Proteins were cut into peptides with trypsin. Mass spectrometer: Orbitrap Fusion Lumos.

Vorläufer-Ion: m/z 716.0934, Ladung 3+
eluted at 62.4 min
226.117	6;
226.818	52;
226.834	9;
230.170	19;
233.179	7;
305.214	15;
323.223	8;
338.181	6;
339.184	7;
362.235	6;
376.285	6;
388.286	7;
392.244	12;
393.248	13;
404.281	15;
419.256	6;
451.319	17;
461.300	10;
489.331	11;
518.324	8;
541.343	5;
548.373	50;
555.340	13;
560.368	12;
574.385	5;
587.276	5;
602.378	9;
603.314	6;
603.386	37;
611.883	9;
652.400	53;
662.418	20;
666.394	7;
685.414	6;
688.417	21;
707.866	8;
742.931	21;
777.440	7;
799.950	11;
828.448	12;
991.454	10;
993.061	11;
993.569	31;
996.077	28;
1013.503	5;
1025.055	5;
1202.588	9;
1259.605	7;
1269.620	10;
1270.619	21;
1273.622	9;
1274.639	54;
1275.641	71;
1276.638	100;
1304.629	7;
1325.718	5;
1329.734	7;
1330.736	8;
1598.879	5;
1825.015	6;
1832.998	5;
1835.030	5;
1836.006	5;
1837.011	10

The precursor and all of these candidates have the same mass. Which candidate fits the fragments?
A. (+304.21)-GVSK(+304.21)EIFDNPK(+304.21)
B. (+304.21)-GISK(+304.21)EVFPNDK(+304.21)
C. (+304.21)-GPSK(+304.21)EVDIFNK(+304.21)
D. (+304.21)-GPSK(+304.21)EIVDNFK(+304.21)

A, which is (+304.21)-GVSK(+304.21)EIFDNPK(+304.21).

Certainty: 0.99
Annotated peaks:
m/z 305.214: whole tag
m/z 362.235: b1
m/z 451.319: y1
m/z 461.300: b2
m/z 548.373: y2
m/z 555.340: b5(2+)
m/z 611.883: b6(2+)
m/z 662.418: y3
m/z 685.414: b7(2+)
m/z 742.931: b8(2+)
m/z 777.440: y4
m/z 799.950: b9(2+)
m/z 1598.879: b9